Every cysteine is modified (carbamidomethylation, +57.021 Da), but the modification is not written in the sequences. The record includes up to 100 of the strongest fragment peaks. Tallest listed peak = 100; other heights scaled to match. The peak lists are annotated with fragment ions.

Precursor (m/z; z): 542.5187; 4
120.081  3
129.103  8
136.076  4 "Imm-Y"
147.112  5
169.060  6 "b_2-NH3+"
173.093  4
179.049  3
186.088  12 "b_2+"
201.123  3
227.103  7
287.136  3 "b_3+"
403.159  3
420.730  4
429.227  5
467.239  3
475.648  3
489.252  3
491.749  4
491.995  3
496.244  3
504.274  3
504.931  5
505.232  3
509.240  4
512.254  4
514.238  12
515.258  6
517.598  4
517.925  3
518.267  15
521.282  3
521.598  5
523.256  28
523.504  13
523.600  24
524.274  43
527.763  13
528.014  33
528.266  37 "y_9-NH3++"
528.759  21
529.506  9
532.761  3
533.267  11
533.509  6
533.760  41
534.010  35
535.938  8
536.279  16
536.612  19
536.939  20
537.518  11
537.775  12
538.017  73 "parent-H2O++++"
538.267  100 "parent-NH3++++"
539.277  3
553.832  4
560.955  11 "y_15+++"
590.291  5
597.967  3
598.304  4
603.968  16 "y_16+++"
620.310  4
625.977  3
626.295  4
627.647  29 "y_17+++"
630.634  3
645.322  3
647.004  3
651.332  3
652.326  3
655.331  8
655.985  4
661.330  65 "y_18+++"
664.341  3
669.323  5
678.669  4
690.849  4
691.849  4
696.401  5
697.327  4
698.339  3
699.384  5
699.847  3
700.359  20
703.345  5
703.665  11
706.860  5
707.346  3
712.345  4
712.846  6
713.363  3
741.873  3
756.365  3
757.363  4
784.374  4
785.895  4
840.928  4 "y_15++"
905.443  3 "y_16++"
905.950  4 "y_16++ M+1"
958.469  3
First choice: GQTAEGSIDHVYTGSGYRIR (high)
Modifications: none
Monoisotopic mass: 2166.0454 Da
Mass error: +0.1 ppm
Intensity explained: 35%
Cleavages seen: 4 of 19
Order taken from the database: G1-Q2, G6-R20

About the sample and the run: Recorded for this sample: run type: standard. MS2 fragmentation method: HCD. Source: synthetic peptides.